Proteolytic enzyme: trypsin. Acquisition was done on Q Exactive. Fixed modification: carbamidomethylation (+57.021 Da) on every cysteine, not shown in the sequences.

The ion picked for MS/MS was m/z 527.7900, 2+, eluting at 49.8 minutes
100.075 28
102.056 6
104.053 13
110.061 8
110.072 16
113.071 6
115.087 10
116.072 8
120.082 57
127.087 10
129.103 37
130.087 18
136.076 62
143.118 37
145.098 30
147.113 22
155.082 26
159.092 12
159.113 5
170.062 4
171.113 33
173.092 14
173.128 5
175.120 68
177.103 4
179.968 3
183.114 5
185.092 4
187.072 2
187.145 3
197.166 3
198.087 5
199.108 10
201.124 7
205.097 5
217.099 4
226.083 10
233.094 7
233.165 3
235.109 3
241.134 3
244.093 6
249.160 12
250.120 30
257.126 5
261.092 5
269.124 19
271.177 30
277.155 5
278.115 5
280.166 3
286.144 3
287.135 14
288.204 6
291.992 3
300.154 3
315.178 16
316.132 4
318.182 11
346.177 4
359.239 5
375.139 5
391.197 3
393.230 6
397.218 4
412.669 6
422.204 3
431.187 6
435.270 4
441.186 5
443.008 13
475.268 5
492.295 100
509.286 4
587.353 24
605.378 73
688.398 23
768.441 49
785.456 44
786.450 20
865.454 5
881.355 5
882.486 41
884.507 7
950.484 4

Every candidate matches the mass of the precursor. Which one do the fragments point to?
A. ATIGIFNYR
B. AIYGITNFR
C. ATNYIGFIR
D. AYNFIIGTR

It is C, ATNYIGFIR.

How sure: 0.99
Peak annotations: 492.295 = y4, 605.378 = y5, 175.120 = y1, 136.076 = imm(Y), 120.082 = imm(F), 768.441 = y6, 882.486 = y7, 145.098 = a2, 250.120 = internal NY-CO, 271.177 = y2-NH3, 155.082 = b2-H2O, 269.124 = b3-H2O, 287.135 = b3, 173.092 = b2, 249.160 = internal YI-CO, 318.182 = internal IGF, 288.204 = y2, 865.454 = y7-NH3, 475.268 = y4-NH3, 278.115 = internal NY, 277.155 = internal YI, 205.097 = internal GF, 435.270 = y3, 177.103 = internal GF-CO, 391.197 = internal NYI
Another precursor seems to contribute: GIVPTVEALR/2 at m/z 527.82, with 171.113 = b2, 359.239 = y3, 587.353 = y5, 688.398 = y6, 785.456 = y7